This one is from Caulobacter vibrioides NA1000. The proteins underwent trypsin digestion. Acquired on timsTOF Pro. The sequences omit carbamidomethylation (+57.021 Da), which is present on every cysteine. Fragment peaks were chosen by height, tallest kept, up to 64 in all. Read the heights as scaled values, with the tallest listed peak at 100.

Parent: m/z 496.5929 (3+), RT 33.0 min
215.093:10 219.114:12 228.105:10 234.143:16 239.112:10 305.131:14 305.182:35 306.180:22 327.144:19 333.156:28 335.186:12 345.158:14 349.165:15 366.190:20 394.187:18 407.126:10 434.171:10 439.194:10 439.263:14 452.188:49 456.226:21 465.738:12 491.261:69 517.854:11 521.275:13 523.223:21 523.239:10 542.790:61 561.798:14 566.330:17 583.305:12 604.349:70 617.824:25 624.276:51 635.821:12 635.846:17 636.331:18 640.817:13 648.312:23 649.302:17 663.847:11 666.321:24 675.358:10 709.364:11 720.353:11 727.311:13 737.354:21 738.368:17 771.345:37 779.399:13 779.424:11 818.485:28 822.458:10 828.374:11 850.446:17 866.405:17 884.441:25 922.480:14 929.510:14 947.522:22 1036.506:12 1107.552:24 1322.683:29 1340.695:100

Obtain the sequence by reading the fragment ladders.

Neutral precursor mass: 1486.757 Da, from m/z 496.5929 at charge 3+.

y series, read from the C-terminus, starting from water plus a proton (19.018):
y2 234.143: +215.125 = tentatively K + S, order unknown
y3 305.182: +71.039 = A
y4 491.261: +186.079 = W
y5 604.349: +113.088 = L/I
y7 818.485: +214.136 = tentatively L/I + T, order unknown
y8 947.522: +129.037 = E
y(n) 1340.695: +393.173 = a gap of unknown composition
What remains between the final y ion and the whole peptide (MH+)? 147.07 = F

b ions in order from the N-terminus, measured from a proton (1.007):
b2 219.114: +218.107 = tentatively A + F, order unknown
b3 333.156: +114.042 = N
b(n) 771.345: +438.189 = a gap of unknown composition
b(n) 884.441: +113.096 = L/I

Between the cleavages of b 219.114 and y 1340.695, by the precursor mass: 71.04 = A
Between the cleavages of b 333.156 and y 947.522, by the precursor mass: 208.09 = tentatively A + H, order unknown
Between the cleavages of b 771.345 and y 818.485, by the precursor mass: 101.06 = T

So far the sequence reads FAN{208.09}ETLLWA{215.125}, with masses in place of the unread parts. Each L may be isoleucine.

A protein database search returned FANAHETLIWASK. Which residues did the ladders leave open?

The gap of 208.09 is AH, calculated 208.096.
The gap of 215.125 is SK, calculated 215.127.
Total: 1486.757 Da calculated, 1486.757 Da from the precursor.

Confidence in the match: 0.99
Peaks accounted for:
219.11 → b2
234.14 → y2
305.18 → y3
327.14 → internal WAS-H2O
333.16 → b3
345.16 → internal WAS
394.19 → internal ANAH
439.19 → internal AHET
452.19 → internal NAHE
491.26 → y4
523.24 → b5-H2O
542.79 → y9++
583.31 → b10-H2O++
604.35 → y5
771.35 → b7
818.49 → y7
866.41 → b8-H2O
884.44 → b8
929.51 → y8-H2O
947.52 → y8
1322.68 → y12-H2O
1340.70 → y12